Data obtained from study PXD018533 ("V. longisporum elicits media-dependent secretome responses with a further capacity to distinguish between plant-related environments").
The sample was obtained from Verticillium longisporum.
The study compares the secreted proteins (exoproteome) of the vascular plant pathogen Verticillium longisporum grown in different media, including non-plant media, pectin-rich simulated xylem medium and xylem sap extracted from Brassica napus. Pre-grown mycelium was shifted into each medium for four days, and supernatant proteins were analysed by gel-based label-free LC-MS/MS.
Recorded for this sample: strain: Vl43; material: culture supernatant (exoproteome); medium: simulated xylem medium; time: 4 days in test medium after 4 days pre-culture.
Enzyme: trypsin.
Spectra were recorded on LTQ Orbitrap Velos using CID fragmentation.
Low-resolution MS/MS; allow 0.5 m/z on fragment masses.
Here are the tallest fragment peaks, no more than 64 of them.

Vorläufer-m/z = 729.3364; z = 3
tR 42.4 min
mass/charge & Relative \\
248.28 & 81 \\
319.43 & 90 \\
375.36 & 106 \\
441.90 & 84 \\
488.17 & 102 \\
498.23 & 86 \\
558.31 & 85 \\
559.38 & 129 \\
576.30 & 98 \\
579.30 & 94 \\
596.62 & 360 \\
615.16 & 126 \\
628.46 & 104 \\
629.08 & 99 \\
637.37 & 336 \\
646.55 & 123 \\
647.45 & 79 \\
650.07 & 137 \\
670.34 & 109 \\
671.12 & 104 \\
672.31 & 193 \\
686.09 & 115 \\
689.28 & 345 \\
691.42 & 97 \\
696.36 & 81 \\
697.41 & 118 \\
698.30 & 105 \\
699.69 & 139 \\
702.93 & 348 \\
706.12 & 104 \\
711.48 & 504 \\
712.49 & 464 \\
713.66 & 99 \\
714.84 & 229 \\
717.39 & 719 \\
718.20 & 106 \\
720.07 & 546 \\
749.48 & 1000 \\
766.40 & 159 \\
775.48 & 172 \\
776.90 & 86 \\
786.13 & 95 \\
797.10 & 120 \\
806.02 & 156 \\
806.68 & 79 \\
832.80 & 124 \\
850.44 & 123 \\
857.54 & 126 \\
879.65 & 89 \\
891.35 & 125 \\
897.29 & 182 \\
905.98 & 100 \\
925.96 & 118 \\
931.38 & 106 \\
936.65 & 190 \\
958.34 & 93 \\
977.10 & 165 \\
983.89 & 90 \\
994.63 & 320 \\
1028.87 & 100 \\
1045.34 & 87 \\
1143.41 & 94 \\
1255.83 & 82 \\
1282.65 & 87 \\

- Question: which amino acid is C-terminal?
  R (arginine).

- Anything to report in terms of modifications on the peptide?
  Yes. To report: oxidation on M3.

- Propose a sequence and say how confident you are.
  NGM(ox)TGVINQNFDNQDFSLR (0.99)

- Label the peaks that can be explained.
  375.36 y3; 637.37 y5; 879.65 y7; 994.63 y8; 628.46 y10++; 749.48 y12++; 806.02 y13++; 576.30 b6; 689.28 b7; 931.38 b9; 1045.34 b10; 596.62 b11++; 711.48 b13++; 832.80 b15++; 558.31 b6-H2O; 672.31 b7-NH3; 766.40 b14-H2O++; 775.48 b14++ or a8

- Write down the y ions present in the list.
  y3, y5, y7, y8, y10, y12 and y13.

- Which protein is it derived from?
  Extracellular serine-rich protein (BN1708_010088, A0A0G4KWY9), residues 134 to 152 (shared; other genes: 1).

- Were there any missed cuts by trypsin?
  There are none.

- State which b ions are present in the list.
  b6, b7, b9, b10, b11, b13 and b15.